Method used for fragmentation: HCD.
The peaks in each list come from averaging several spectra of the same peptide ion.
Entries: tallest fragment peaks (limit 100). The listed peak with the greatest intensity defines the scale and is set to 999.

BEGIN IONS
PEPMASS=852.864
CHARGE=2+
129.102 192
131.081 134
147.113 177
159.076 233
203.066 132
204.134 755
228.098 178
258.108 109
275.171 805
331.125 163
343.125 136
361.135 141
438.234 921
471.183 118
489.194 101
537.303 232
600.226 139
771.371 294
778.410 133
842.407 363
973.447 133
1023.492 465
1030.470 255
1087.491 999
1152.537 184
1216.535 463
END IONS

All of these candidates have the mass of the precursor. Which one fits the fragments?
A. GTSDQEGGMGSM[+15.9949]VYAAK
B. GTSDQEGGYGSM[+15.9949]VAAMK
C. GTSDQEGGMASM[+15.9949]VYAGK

Which one? C, GTSDQEGGMASM[+15.9949]VYAGK. Match counts for b and y ions: 9 for A, 8 for B and 14 for C.

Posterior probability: 0.99
Interpreted peaks: 129.102 y1-H2O, 131.081 a2, 147.113 y1, 159.076 b2, 203.066 int. SD, 204.134 y2, 228.098 b3-H2O, 258.108 int. QE, 275.171 y3, 331.125 int. SDQ, 343.125 b4-H2O, 361.135 b4, 438.234 y4, 471.183 b5-H2O, 489.194 b5, 537.303 y5, 600.226 b6-H2O, 771.371 y7, 778.410 y8-CH4SO, 842.407 y8, 973.447 y9, 1023.492 y11-CH4SO, 1030.470 y10, 1087.491 y11, 1152.537 y12-CH4SO, 1216.535 y12